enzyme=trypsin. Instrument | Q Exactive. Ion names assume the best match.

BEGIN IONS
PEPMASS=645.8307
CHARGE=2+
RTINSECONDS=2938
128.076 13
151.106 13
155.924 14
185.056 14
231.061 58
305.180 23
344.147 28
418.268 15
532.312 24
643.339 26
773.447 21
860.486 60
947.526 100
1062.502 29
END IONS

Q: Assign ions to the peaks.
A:
y3: 305.18
y4: 418.27
y5: 532.31
y7: 773.45
y8: 860.49
y9: 947.53
b2: 231.06
b3: 344.15
y6-NH3: 643.34

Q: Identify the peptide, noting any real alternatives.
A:
1) DDLSSIQNLGTK: 99%

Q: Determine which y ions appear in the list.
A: y3, y4, y5, y7, y8 and y9.

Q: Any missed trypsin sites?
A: The peptide contains none.